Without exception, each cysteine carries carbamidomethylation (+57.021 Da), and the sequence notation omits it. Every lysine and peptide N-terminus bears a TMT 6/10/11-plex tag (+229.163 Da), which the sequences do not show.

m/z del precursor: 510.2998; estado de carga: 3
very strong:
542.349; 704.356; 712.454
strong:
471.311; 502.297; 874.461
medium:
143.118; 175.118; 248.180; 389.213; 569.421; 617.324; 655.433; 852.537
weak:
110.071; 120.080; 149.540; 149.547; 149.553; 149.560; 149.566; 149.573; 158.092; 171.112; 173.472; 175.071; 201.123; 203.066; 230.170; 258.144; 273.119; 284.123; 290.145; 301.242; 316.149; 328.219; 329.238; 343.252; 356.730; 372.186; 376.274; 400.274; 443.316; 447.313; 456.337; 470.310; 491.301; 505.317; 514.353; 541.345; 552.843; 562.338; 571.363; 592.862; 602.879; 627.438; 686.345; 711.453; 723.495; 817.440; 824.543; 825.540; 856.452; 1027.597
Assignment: VAAALGISDIVDR
Confidence: 99%
PTMs: only the fixed ones
Theoretical neutral mass: 1527.8823 Da
Precursor mass error: -3.1 ppm
Matched intensity: 79%
Cleavages seen: 12 of 12
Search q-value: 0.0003
Protein's organism: Chaetomium thermophilum
Observed mass: 1527.878 Da
Ion assignments:
143.118	internal LG-CO
158.092	y1-NH3+
171.112	internal LG
175.071	internal SD-CO
175.118	y1+
201.123	internal IS
203.066	internal SD
230.170	intact tag
258.144	internal GIS
273.119	y2-NH3+
290.145	y2+
301.242	a1+
316.149	internal ISD
329.238	b1+
372.186	y3-NH3+
389.213	y3+
400.274	b2+
443.316	a3+
471.311	b3+
502.297	y4+
514.353	a4+
542.349	b4+
617.324	y5+
627.438	a5+
655.433	b5+
686.345	y6-H2O+
704.356	y6+
712.454	b6+
817.440	y7+
825.540	b7+
856.452	y8-H2O+
874.461	y8+
1027.597	b9+

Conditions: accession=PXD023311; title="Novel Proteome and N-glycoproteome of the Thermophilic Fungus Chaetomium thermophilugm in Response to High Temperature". Biological source: Thermochaetoides thermophila. Sample conditions: strain: CGMCC 3.17990; material: mycelium; medium: CCM medium; time: 3 days growth; temperature: 30, 50 and 55 °C mixed in one TMT set; fraction: 7. Peptides were produced with trypsin as the protease. Setup: Q Exactive Plus, HCD.